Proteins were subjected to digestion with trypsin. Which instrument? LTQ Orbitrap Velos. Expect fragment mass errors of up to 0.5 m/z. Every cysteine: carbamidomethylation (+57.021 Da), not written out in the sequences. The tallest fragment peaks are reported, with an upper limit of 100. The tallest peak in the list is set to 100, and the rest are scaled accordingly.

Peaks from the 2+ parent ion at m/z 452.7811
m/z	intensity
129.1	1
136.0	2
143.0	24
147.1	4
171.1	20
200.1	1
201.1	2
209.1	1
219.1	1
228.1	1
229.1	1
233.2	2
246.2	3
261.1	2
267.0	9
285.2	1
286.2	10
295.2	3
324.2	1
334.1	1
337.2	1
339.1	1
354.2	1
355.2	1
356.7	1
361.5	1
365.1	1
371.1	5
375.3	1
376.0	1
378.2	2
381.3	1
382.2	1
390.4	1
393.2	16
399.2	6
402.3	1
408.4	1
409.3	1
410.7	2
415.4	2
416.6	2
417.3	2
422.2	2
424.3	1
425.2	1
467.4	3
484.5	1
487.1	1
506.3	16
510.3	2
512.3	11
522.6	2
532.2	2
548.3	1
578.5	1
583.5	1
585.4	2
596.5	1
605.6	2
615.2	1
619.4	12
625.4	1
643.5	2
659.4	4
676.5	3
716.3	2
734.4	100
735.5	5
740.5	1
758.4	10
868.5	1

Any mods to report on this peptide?
No, none to report.

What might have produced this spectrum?
GIDLLFVK (0.99)

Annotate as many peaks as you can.
a2 143.0
y1 147.1
b2 171.1
y2 246.2
b3 286.2
y3 393.2
b4 399.2
y4 506.3
b5 512.3
y5 619.4
b6 659.4
y6 734.4
y6+i 735.5
b7 758.4

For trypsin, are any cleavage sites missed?
No, none.

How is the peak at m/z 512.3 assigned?
m/z 512.3, ion b5, the first 5 residues (GIDLL), charge 1+.